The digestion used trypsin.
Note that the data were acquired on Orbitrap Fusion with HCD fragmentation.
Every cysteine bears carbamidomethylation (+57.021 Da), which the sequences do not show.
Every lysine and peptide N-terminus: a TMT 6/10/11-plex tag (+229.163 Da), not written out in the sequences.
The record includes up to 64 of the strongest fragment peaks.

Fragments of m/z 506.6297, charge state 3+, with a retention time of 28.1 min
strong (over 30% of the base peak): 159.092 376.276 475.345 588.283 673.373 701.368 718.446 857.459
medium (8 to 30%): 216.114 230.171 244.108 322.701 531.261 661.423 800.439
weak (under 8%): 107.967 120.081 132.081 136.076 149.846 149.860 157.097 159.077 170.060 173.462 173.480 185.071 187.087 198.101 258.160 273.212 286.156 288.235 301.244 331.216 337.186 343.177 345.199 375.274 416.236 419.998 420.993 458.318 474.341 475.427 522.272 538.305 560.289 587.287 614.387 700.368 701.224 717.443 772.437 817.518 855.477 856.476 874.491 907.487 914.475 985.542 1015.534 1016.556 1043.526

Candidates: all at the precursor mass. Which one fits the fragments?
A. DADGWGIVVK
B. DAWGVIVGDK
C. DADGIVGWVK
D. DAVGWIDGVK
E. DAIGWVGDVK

Pick C, DADGIVGWVK. In terms of matched b and y ions, the counts are 7 for A, 3 for B, 14 for C, 5 for D and 5 for E.

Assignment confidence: secure
Peak labels: 701.368 b5 | 475.345 y2 | 376.276 y1 | 588.283 b4 | 857.459 b7 | 718.446 y4 | 159.092 Imm-W | 673.373 a5 | 800.439 b6 | 661.423 y3 | 244.108 internal-GW | 531.261 b3 | 230.171 intact tag | 216.114 internal-GW-CO | 322.701 y3-NH3++ | 817.518 y5 | 772.437 a6 | 258.160 internal-WV-CO | 1043.526 b8 | 343.177 internal-VGW | 458.318 y2-NH3 | 157.097 internal-VG | 331.216 y3++ | 416.236 b2 | 286.156 internal-WV | 560.289 a4 | 345.199 b1